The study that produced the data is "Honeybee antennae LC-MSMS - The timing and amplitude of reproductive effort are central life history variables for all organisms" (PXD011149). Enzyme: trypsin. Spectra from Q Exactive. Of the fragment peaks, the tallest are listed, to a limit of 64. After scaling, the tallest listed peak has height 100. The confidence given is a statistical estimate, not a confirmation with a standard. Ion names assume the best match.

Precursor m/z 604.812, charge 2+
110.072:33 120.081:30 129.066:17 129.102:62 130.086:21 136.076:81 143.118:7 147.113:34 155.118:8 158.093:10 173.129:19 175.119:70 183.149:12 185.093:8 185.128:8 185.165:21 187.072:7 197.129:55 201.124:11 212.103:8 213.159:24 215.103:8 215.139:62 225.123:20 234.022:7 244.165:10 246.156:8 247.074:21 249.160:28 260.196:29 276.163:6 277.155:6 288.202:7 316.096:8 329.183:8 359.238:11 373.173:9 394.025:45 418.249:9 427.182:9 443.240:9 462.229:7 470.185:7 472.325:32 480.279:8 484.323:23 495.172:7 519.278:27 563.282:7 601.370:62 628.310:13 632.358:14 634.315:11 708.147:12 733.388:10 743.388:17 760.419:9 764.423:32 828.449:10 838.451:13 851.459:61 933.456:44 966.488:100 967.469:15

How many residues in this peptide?
Number of residues: 10.

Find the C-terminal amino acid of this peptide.
Residue: arginine (R).

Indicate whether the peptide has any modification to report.
None.

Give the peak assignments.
{"y1 +R": 175.119, "y2 +A": 246.156, "y3 +I": 359.238, "y4 +I": 472.325, "y5 +E": 601.370, "y6 +Y": 764.423, "y7 +S": 851.459, "y8 +D": 966.488, "y1-NH3": 158.093, "b2-H2O": 225.123, "b4-H2O": 427.182, "a2": 215.139, "int(DSYE)": 495.172, "int(YEII)": 519.278, "Y immonium": 136.076}

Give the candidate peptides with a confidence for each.
EIDSYEIIAR - 0.99

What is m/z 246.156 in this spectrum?
The peak at m/z 246.156 comes from y2, that is, the last 2 residues (AR), charge 1+.

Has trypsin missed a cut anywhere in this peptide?
There are none.